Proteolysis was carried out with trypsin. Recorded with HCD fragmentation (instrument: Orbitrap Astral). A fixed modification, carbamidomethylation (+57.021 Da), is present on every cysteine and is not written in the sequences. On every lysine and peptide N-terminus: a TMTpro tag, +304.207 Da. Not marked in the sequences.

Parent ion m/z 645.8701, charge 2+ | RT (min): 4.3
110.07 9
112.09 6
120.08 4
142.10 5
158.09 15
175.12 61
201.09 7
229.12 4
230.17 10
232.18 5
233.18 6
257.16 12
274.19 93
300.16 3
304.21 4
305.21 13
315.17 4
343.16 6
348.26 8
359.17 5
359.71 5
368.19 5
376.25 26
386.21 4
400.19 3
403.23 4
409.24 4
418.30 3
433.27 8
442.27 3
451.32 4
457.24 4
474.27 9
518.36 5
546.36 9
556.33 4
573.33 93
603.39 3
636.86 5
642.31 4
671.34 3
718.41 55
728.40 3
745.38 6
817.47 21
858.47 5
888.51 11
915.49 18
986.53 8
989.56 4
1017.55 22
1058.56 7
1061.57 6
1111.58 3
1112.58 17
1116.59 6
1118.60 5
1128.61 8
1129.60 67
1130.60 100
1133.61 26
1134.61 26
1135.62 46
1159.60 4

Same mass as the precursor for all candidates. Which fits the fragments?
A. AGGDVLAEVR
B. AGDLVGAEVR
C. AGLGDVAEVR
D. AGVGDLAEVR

The answer is AGLGDVAEVR, option C.

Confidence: 99%
Annotation:
m/z 175.12: y1+
m/z 274.19: y2+
m/z 403.23: y3+
m/z 474.27: y4+
m/z 573.33: y5+
m/z 745.38: y7+
m/z 858.47: y8+
m/z 915.49: y9+
m/z 376.25: b1+
m/z 433.27: b2+
m/z 546.36: b3+
m/z 718.41: b5+
m/z 817.47: b6+
m/z 888.51: b7+
m/z 1017.55: b8+
m/z 158.09: y1-NH3+
m/z 257.16: y2-NH3+
m/z 386.21: y3-NH3+
m/z 457.24: y4-NH3+
m/z 671.34: y6-NH3+
m/z 348.26: a1+
m/z 518.36: a3+
m/z 989.56: a8+
m/z 636.86: parent-H2O++
m/z 201.09: internal-AE
m/z 229.12: internal-EV
m/z 300.16: internal-VAE
m/z 343.16: internal-GLGD
m/z 112.09: immonium R-NH3
m/z 305.21: whole tag